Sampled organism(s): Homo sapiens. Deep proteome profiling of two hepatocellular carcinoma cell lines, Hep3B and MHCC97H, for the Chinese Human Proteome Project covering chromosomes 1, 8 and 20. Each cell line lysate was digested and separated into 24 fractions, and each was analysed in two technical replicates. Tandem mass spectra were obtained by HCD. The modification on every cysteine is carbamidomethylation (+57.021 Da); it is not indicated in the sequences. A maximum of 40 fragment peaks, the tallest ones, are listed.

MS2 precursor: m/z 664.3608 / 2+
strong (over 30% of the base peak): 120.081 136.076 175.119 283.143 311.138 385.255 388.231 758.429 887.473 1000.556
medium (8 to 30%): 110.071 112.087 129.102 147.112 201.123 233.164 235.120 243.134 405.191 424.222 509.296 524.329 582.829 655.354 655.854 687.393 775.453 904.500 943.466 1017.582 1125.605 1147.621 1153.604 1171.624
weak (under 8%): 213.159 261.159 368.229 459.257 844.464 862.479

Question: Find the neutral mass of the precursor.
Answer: 1326.707 Da. Working: subtract the proton mass 1.00728 from the m/z, then multiply by 2.

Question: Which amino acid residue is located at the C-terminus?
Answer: Arginine (R).

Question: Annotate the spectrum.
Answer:
175.119 → y1
385.255 → y3
775.453 → y6
388.231 → y6 2+
904.500 → y7
1017.582 → y8
509.296 → y8 2+
582.829 → y9 2+
311.138 → b2
424.222 → b3
943.466 → b7
1153.604 → b9
368.229 → y3-NH3
524.329 → y4-NH3
687.393 → y5-NH3
758.429 → y6-NH3
887.473 → y7-NH3
1000.556 → y8-NH3
1147.621 → y9-NH3
283.143 → a2
1125.605 → a9
655.354 → precursor-H2O 2+
233.164 → internal FL-CO
243.134 → internal LE
261.159 → internal FL
112.087 → immonium R-NH3
120.081 → immonium F
136.076 → immonium Y
655.854 → precursor-H2O 2+ isotope

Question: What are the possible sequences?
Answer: YFLEAYRPIR
Confidence: high, 99%

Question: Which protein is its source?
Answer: Transitional endoplasmic reticulum ATPase (VCP, P55072), residues 138 to 147.

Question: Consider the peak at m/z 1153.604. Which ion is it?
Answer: m/z 1153.604 = b9; the first 9 residues (YFLEAYRPI), charge 1+.

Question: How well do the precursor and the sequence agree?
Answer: The m/z should be 664.3615 in theory, so the error is -1.1 ppm.

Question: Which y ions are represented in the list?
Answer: y1, y3, y6, y7, y8 and y9.